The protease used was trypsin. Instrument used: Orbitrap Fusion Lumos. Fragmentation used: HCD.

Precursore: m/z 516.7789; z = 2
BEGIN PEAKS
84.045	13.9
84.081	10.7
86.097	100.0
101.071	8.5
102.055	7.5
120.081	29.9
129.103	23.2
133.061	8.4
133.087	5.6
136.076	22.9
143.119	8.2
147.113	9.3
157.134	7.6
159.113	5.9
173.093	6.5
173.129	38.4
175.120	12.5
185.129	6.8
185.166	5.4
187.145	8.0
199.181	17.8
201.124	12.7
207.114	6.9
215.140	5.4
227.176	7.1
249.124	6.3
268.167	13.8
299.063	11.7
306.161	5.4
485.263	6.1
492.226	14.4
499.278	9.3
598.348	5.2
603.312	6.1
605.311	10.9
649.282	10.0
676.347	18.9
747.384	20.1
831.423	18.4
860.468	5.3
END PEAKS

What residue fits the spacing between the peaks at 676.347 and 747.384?
The observed gap, 71.037, agrees with the residue mass of alanine (A), 71.037.

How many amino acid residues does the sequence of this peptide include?
Residue count: 10.

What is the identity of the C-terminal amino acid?
Residue: arginine (R).

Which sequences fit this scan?
#1 ATIAALGEMR 99%

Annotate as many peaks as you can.
  175.120 y1+ +R
  306.161 y2+ +M
  492.226 y4+ +GE
  605.311 y5+ +L
  676.347 y6+ +A
  747.384 y7+ +A
  860.468 y8+ +I
  173.093 b2+ +AT
  268.167 b3-H2O+
  84.045 imm(E-H2O)
  86.097 imm(L/I)
  102.055 imm(E)

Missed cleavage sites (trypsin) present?
None present.